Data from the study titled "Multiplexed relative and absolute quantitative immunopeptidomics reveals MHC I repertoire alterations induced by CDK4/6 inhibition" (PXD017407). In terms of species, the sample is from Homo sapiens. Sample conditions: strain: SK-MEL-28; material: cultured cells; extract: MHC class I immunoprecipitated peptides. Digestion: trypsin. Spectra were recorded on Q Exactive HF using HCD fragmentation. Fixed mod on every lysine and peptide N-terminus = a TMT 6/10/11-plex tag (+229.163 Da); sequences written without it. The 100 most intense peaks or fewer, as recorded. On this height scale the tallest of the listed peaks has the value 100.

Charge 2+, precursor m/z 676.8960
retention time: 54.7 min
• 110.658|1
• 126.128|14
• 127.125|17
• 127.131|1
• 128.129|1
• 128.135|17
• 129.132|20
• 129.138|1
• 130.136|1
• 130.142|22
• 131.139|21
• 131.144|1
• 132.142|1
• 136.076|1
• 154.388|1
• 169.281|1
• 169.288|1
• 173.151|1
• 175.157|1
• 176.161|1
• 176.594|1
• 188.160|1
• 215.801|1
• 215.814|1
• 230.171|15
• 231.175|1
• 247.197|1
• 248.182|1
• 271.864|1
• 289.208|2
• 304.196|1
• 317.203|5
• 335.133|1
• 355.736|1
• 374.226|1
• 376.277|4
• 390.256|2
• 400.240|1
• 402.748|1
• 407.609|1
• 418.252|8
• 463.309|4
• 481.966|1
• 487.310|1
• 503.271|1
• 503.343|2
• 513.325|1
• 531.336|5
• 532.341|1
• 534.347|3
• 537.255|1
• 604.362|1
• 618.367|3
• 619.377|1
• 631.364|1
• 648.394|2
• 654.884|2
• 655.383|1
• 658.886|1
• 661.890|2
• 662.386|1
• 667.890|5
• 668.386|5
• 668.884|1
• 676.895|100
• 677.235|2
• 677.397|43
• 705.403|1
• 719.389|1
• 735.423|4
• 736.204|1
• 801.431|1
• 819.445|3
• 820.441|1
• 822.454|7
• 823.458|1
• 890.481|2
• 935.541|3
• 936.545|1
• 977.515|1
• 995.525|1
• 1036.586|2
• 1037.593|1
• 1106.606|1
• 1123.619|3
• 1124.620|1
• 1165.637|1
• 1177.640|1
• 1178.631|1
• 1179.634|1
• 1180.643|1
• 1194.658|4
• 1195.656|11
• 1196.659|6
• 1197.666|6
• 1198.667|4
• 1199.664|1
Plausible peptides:
1. STISSNASK [near certain]
Mods: only the fixed ones; Formula: C51[13C]8H103N13[15N]2O20; Share of listed intensity explained: 83%; Cleavages seen: 8 of 8; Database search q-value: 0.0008; Protein match: PRELI domain containing protein 3B (PRELID3B, Q9Y3B1); Protein positions: 147-155
Labelled peaks: precursor(2+) = 676.895; precursor(2+) 13C = 677.397; reporter ion = 130.142; reporter ion = 131.139; reporter ion = 129.132; reporter ion = 128.135; reporter ion = 127.125; intact tag = 230.171; reporter ion = 126.128; b2 = 418.252; y6 = 822.454; b1 = 317.203; precursor-18(2+) = 667.890; b3 = 531.336; precursor-18(2+) 13C = 668.386; y1 = 376.277; y2 = 463.309; y5 = 735.423; y7 = 935.541; b6 = 819.445; b4 = 618.367; y3 = 534.347; y4 = 648.394; y8 = 1036.586; b7 = 890.481; a3 = 503.343; a1 = 289.208; a2 = 390.256; b8 = 977.515; y6 13C = 823.458; reporter ion = 129.138; b5 = 705.403; y7 13C = 936.545; reporter ion = 127.131; reporter ion = 130.136; intact tag 13C = 231.175; precursor-18(2+) 13C2 = 668.884; b6 13C = 820.441; y8 13C = 1037.593; reporter ion = 131.144; b3-18 = 513.325; b2-18 = 400.240; y4-17 = 631.364; b6-18 = 801.431; b3 13C = 532.341; reporter ion 13C = 132.142; reporter ion = 128.129